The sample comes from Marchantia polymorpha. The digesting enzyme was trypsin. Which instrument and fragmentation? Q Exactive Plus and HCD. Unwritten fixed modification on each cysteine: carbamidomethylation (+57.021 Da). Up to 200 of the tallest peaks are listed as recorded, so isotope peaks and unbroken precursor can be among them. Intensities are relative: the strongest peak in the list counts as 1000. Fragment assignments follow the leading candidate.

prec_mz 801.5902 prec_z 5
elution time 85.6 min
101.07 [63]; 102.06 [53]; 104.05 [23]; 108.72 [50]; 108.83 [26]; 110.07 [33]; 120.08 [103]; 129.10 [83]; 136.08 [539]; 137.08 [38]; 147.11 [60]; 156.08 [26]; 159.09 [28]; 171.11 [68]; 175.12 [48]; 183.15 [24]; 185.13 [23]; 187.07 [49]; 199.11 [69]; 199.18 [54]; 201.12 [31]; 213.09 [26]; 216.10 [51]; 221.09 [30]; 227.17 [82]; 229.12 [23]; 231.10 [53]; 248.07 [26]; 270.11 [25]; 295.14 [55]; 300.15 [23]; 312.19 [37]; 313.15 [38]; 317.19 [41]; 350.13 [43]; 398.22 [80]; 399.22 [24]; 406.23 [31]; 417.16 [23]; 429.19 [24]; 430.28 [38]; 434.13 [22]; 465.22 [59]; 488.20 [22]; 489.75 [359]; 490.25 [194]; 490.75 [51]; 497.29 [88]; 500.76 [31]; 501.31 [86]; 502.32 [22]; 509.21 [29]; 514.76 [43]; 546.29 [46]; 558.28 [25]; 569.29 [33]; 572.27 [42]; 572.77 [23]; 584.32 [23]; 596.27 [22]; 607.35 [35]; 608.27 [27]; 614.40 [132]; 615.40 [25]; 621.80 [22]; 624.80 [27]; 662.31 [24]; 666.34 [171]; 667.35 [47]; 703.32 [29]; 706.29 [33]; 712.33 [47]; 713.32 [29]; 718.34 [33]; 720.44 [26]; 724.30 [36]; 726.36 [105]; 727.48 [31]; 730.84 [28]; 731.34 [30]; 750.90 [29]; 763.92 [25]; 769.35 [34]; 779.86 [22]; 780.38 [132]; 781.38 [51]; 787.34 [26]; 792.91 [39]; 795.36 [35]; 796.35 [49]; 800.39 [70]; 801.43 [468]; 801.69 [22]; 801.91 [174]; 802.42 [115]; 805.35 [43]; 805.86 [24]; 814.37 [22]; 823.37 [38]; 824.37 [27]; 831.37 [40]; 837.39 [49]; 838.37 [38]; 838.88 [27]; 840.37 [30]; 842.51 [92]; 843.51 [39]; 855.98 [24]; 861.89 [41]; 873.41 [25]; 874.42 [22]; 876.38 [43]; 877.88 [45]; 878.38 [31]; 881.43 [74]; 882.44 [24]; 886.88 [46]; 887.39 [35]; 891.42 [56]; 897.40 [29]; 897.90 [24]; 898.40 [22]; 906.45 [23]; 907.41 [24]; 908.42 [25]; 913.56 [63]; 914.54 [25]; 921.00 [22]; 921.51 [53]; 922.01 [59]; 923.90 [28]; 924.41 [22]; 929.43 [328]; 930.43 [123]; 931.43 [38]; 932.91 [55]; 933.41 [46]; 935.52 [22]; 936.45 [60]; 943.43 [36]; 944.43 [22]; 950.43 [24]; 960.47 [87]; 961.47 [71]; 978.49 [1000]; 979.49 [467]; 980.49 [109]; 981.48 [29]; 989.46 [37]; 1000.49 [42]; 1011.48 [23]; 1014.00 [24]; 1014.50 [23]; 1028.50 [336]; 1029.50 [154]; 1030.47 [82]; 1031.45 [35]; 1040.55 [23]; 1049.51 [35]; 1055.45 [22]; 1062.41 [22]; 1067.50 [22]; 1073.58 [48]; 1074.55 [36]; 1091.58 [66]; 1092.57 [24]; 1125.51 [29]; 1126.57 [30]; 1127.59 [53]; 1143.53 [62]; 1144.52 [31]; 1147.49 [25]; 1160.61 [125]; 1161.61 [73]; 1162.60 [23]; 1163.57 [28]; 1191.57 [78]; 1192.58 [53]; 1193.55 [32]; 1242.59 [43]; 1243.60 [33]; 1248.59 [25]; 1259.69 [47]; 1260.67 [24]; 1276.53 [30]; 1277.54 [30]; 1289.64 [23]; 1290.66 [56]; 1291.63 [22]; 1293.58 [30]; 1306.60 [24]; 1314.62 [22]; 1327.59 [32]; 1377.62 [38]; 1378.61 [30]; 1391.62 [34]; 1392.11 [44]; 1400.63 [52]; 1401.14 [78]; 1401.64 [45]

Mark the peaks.
147.11 y1 +K; 406.23 y4 +SAT; 569.29 y5 +Y; 666.34 y6 +P; 780.38 y7 +N; 881.43 y8 +T; 978.49 y9 +P; 489.75 y9++; 1091.58 y10 +L; 546.29 y10++; 1163.57 y22++; 398.22 b3 +FIH; 497.29 b4 +V; 584.32 b5 +S; 929.43 b8 +TDE; 465.22 b8++; 1028.50 b9 +V; 514.76 b9++; 1191.57 b10 +Y; 1248.59 b11 +G; 624.80 b11++; 1377.62 b12 +E; 897.40 b16++; 932.91 b17++ +A; 989.46 b18++ +I; 1067.50 b20++ +VG; 1400.63 b26++; 129.10 y1-H2O; 960.47 y9-H2O; 1074.55 y10-NH3; 730.84 b13-H2O++; 795.36 b14-H2O++; 923.90 b17-H2O++; 1391.62 b26-H2O++; 171.11 PT-CO internal; 185.13 AI internal; 187.07 GE internal; 199.11 PT internal; 199.18 LL-CO internal; 201.12 EV-CO internal; 213.09 ET-H2O internal; 216.10 SQ internal; 221.09 YG internal; 227.17 LL internal; 229.12 EV internal; 231.10 ET internal; 295.14 PTN-H2O internal; 300.15 DAI internal; 312.19 LPT internal; 313.15 PTN internal; 350.13 YGE internal; 399.22 DAIV internal; 417.16 GETE internal; 101.07 immonium Q; 102.06 immonium E; 110.07 immonium H; 120.08 immonium F; 136.08 immonium Y; 137.08 immonium Y M+1; 490.25 y9++ M+1; 490.75 y9++ M+2; 667.35 y6 M+1; 731.34 b13-H2O++ M+1; 882.44 y8 M+1; 897.90 b16++ M+1; 898.40 b16++ M+2; 924.41 b17-H2O++ M+1; 930.43 b8 M+1; 931.43 b8 M+2; 933.41 b17++ M+1; 961.47 y9-H2O M+1; 979.49 y9 M+1; 980.49 y9 M+2; 1029.50 b9 M+1; 1192.58 b10 M+1; 1378.61 b12 M+1; 1392.11 b26-H2O++ M+1

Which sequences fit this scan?
FIHVSTDEVYGETEADAIVGNHEASQLLPTNPYSATK
Confidence in the match: 0.99

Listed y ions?
y1, y4, y5, y6, y7, y8, y9, y10 and y22.

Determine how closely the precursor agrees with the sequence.
The m/z calculates to 801.5897, so the error is +0.6 ppm.